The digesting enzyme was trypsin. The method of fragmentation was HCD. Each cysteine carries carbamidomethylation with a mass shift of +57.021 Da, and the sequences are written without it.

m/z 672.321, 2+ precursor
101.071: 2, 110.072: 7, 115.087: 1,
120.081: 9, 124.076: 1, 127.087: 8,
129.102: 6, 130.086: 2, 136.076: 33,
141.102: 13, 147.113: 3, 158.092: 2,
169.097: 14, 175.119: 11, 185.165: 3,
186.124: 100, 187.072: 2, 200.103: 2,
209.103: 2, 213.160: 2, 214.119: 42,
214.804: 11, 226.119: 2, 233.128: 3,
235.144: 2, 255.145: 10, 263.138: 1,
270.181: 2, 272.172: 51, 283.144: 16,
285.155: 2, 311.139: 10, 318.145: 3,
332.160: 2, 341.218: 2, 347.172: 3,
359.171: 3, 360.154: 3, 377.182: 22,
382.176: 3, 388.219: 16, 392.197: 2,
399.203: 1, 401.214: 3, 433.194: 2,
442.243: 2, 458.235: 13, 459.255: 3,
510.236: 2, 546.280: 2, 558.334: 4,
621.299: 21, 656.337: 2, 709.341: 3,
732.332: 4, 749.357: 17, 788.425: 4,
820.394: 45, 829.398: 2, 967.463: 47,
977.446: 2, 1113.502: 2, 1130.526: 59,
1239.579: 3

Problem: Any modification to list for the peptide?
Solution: None.

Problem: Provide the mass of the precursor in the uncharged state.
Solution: 1342.627 Da, the result of (m/z minus 1.00728) times 2.

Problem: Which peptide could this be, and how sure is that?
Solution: NVYFAQYGEPR
Confidence: very high, 99%

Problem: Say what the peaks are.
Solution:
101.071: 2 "immonium Q", 110.072: 7 "n/a", 115.087: 1 "n/a",
120.081: 9 "immonium F", 124.076: 1 "n/a", 127.087: 8 "n/a",
129.102: 6 "n/a", 130.086: 2 "n/a", 136.076: 33 "immonium Y",
141.102: 13 "n/a", 147.113: 3 "n/a", 158.092: 2 "y1-NH3+",
169.097: 14 "n/a", 175.119: 11 "y1+", 185.165: 3 "n/a",
186.124: 100 "a2+", 187.072: 2 "internal-GE", 200.103: 2 "internal-AQ",
209.103: 2 "n/a", 213.160: 2 "n/a", 214.119: 42 "b2+",
214.804: 11 "n/a", 226.119: 2 "n/a", 233.128: 3 "n/a",
235.144: 2 "internal-VY-CO", 255.145: 10 "y2-NH3+", 263.138: 1 "internal-VY",
270.181: 2 "n/a", 272.172: 51 "y2+", 283.144: 16 "internal-YF-CO",
285.155: 2 "n/a", 311.139: 10 "internal-YF", 318.145: 3 "n/a",
332.160: 2 "n/a", 341.218: 2 "n/a", 347.172: 3 "internal-FAQ",
359.171: 3 "b3-H2O+", 360.154: 3 "b3-NH3+", 377.182: 22 "b3+",
382.176: 3 "internal-YFA", 388.219: 16 "n/a", 392.197: 2 "n/a",
399.203: 1 "n/a", 401.214: 3 "y3+", 433.194: 2 "n/a",
442.243: 2 "n/a", 458.235: 13 "y4+", 459.255: 3 "n/a",
510.236: 2 "internal-YFAQ", 546.280: 2 "n/a", 558.334: 4 "n/a",
621.299: 21 "y5+", 656.337: 2 "n/a", 709.341: 3 "n/a",
732.332: 4 "y6-NH3+", 749.357: 17 "y6+", 788.425: 4 "n/a",
820.394: 45 "y7+", 829.398: 2 "n/a", 967.463: 47 "y8+",
977.446: 2 "n/a", 1113.502: 2 "y9-NH3+", 1130.526: 59 "y9+",
1239.579: 3 "n/a"

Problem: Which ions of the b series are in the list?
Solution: b2 and b3.